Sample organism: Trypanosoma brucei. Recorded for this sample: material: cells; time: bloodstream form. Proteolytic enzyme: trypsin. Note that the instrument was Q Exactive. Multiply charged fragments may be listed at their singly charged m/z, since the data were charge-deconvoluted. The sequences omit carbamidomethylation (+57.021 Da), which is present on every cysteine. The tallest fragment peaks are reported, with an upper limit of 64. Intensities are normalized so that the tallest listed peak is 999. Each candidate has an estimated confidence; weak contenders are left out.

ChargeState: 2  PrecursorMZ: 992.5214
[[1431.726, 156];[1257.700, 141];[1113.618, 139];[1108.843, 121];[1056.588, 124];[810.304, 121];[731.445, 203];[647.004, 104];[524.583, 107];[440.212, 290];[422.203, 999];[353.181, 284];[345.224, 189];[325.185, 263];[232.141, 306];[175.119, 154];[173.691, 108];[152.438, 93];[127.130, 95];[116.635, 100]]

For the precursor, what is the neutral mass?
Evaluating 2 × (m/z − 1.00728) gives 1983.028 Da.

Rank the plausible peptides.
[-17.0265]-QLGASISSGSGPLDSSIVLGR [0.99]

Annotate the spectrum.
175.119 -> y1+; 232.141 -> y2+; 325.185 -> a4+; 345.224 -> y3+; 353.181 -> b4+; 422.203 -> b5-H2O+; 440.212 -> b5+; 731.445 -> y7+; 1056.588 -> y10+; 1113.618 -> y11+; 1257.700 -> y13+; 1431.726 -> y15+

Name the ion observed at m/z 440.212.
The peak at m/z 440.212 is assigned to b5+, which represents the first 5 residues (QLGAS), charge 1+.

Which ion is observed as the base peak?
m/z 422.203 is labelled b5-H2O+, which refers to the first 5 residues (QLGAS), charge 1+ after loss of water.

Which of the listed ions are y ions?
y1, y2, y3, y7, y10, y11, y13 and y15.